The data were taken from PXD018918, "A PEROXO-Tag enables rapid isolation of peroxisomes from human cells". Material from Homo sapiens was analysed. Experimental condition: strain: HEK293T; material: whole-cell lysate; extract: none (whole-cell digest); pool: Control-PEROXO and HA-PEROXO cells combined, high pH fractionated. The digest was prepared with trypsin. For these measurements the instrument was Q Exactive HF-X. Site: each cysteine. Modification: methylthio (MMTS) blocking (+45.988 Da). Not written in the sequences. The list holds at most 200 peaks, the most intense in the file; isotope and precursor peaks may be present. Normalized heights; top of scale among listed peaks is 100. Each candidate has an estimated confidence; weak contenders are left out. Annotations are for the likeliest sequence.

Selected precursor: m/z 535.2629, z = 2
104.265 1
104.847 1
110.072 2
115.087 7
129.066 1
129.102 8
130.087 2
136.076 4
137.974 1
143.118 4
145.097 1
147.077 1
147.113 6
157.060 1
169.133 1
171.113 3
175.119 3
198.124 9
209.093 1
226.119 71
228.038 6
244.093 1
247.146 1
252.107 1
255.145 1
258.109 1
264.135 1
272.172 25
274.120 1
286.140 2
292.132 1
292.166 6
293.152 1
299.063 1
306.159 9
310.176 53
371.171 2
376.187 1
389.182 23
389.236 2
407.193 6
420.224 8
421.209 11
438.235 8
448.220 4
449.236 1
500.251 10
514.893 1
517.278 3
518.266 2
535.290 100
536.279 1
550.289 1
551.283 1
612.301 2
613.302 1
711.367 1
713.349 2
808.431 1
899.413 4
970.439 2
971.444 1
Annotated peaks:
ion	m/z
y1	147.113
y4	449.236
y5	550.289
y6	713.349
y8	899.413
b2	171.113
b3	286.140
y1-H2O	129.102
y1-NH3	130.087
a2	143.118
imm Y	136.076
Top candidate: VADAYTSSQK, probability 90%
Mods: none | Elemental formula: C45H72N12O18 | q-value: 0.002 | Source protein: Torsin-1A-interacting protein 2 (TOR1AIP2, Q8NFQ8) | Neutral mass: 1068.511 Da | Termini: one end was not made by the enzyme | Order taken from the database: V1-A2, S7-Q9